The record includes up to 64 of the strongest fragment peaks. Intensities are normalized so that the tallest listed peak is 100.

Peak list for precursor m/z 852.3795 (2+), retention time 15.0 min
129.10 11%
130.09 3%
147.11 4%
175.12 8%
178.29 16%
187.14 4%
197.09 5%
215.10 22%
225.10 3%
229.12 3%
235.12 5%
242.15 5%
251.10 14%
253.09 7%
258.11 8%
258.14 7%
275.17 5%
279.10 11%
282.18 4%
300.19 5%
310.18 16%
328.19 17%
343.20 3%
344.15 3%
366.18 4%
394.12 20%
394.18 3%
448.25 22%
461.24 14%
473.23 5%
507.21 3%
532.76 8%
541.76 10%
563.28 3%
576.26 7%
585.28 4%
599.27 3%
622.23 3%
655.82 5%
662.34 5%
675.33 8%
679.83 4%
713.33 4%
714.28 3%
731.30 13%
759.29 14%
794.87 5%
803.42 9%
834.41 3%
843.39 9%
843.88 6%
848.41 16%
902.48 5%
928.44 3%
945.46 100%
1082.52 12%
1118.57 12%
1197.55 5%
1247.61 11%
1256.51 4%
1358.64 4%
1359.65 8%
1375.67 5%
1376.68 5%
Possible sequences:
1. DYDLDHPGEVDSVSR	0.99
Modified residues: none
Chemical formula: C71H106N20O29
Calculated mass: 1702.7435 Da
Error: +0.6 ppm
Matched intensity: 60%
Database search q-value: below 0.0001
Source protein: SURP and G-patch domain-containing protein 2 (Sugp2, Q8CH09)
Position in protein: 181-195
Taxon: Mus musculus
Assignments:
175.12 → y1
448.25 → y4
563.28 → y5
662.34 → y6
848.41 → y8
945.46 → y9
473.23 → y9++
1082.52 → y10
541.76 → y10++
1197.55 → y11
599.27 → y11++
655.82 → y12++
713.33 → y13++
794.87 → y14++
279.10 → b2
394.12 → b3
507.21 → b4
622.23 → b5
759.29 → b6
1256.51 → b11
928.44 → y9-NH3
532.76 → y10-H2O++
251.10 → a2
731.30 → a6
215.10 → internal-VD
225.10 → internal-DH-CO
229.12 → internal-DL
235.12 → internal-HP
253.09 → internal-DH
344.15 → internal-DLD
366.18 → internal-LDH

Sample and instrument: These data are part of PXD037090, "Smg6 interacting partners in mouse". The biological material was derived from Mus musculus. Recorded for this sample: material: chromatoid body from testis; genotype: Smg6 germ-cell conditional knockout (Ngn3-Cre); extract: DDX4 immunoprecipitation (chromatoid body isolation). The proteins underwent trypsin digestion. Fragmentation by HCD; spectra measured on LTQ Orbitrap Elite.